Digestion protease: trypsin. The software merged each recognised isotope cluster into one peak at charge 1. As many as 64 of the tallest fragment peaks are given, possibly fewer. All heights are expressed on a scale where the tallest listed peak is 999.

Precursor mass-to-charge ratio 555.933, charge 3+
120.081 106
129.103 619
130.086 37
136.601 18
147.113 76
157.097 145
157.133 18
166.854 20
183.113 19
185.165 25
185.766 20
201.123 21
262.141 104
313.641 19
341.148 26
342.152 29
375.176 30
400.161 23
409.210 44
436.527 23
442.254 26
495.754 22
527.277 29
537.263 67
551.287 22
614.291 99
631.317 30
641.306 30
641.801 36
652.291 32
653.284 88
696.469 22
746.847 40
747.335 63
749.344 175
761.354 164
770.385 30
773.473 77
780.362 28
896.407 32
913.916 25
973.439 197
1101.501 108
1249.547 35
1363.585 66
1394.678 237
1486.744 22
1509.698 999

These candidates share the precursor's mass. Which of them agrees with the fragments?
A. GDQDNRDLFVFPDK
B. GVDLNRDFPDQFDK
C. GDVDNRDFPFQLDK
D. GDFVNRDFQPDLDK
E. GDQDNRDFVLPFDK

The answer is GVDLNRDFPDQFDK, option B.

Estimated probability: 99%
Identified fragments: 1509.698 y12 | 129.103 a2 | 1394.678 y11 | 749.344 y6 | 157.097 b2 | 120.081 immonium F | 262.141 y2 | 147.113 y1 | 537.263 y4 | 409.210 y3 | 746.847 y12-NH3++ | 130.086 y1-NH3 | 652.291 y5 | 896.407 y7 | 375.176 y6++ | 641.306 y10++ | 770.385 b7 | 341.148 int. PDQ